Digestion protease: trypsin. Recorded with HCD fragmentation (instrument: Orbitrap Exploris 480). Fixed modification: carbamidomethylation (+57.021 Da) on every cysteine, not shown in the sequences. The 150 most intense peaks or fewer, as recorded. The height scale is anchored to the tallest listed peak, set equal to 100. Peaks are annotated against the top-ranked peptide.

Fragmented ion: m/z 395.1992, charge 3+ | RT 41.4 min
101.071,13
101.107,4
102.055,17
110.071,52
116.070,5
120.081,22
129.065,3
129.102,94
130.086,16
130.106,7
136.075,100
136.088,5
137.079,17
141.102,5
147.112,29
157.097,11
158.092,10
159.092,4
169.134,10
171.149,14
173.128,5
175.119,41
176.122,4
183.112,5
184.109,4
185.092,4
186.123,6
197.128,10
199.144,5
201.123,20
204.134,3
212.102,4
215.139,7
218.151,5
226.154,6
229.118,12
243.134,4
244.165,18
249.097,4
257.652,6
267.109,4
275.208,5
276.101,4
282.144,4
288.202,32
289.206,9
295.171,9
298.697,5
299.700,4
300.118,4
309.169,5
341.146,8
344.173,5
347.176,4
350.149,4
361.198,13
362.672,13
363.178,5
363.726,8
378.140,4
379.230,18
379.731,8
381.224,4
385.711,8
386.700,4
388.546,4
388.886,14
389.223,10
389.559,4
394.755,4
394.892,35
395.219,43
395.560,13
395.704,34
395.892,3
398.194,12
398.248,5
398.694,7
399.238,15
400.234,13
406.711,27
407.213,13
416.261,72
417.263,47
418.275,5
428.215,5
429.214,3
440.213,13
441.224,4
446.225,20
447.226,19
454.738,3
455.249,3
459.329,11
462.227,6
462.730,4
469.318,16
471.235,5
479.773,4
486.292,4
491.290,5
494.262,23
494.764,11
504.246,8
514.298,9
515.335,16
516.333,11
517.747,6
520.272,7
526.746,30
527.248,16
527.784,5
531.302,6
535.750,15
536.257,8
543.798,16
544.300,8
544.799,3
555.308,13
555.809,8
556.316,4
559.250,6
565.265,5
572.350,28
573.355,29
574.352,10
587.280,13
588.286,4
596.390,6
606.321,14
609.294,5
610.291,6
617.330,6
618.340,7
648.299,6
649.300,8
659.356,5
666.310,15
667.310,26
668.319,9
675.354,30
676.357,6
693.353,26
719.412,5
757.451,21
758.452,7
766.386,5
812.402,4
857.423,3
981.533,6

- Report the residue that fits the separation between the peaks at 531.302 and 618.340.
  The gap comes to 87.038. The residue that fits is serine (S), residue mass 87.032.

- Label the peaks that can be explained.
  - 102.055: immonium E
- 110.071: immonium H
- 158.092: y1-NH3
- 159.092: immonium W
- 175.119: y1
- 176.122: y1 iso1
- 215.139: a2
- 243.134: b2
- 344.173: y2-NH3
- 361.198: y2
- 362.672: b7++
- 363.178: b7++ iso1
- 398.194: y7-NH3++
- 398.694: y7-NH3++ iso1
- 406.711: y7++
- 407.213: y7++ iso1
- 462.227: y8-H2O++
- 462.730: y8-H2O++ iso1
- 471.235: y8++
- 526.746: y9-H2O++
- 527.248: y9-H2O++ iso1
- 531.302: y4
- 535.750: y9++
- 618.340: y5
- 675.354: y6
- 676.357: y6 iso1
- 812.402: y7

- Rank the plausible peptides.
  LEEHGSAVWR - firm, 99%
Likely interfering peptide: KTSEYGVQLR, 3+, precursor 394.22. Ions: y2 288.202, y3 416.261, b4 446.225, y5 572.350, b6 666.310